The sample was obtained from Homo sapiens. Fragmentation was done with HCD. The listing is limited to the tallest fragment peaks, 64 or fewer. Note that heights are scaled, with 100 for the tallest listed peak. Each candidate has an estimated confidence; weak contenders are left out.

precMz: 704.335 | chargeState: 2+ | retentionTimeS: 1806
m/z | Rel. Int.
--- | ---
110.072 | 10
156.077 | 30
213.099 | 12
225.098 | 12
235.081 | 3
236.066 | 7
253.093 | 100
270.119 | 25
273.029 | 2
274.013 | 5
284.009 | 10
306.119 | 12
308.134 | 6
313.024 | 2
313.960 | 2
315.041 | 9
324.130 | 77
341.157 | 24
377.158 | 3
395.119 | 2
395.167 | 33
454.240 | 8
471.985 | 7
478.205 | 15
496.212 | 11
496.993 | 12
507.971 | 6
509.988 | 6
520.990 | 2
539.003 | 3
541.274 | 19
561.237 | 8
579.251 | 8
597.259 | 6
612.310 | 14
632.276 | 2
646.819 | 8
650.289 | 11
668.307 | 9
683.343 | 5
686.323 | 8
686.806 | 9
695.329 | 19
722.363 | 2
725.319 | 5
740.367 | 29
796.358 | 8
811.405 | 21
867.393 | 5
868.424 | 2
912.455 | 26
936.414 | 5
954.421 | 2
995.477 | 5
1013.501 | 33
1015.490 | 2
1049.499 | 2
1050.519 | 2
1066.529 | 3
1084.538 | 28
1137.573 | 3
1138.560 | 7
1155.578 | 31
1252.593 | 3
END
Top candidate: DHAATTAGAASLAGGH [very strong]
Mods: none; Molecular formula: C57H90N20O22; Monoisotopic mass: 1406.6539 Da; Bond coverage: 15 of 15; Order not shown by the fragments: none
Fragment matches: 110.072 is Imm-H, 156.077 is y1, 213.099 is y2, 225.098 is a2, 235.081 is b2-H2O, 253.093 is b2, 270.119 is y3, 306.119 is b3-H2O, 324.130 is b3, 341.157 is y4, 377.158 is b4-H2O, 395.167 is b4, 454.240 is y5, 478.205 is b5-H2O, 496.212 is b5, 541.274 is y6, 579.251 is b6-H2O, 597.259 is b6, 612.310 is y7, 646.819 is y15^2+, 650.289 is b7-H2O, 668.307 is b7, 683.343 is y8, 695.329 is prec-H2O^2+, 722.363 is y9-H2O, 725.319 is b8, 740.367 is y9, 796.358 is b9, 811.405 is y10, 867.393 is b10, 912.455 is y11, 936.414 is b11-H2O, 954.421 is b11, 1013.501 is y12, 1049.499 is b12-H2O, 1066.529 is y13-H2O, 1084.538 is y13, 1137.573 is y14-H2O, 1138.560 is b13, 1155.578 is y14, 1252.593 is b15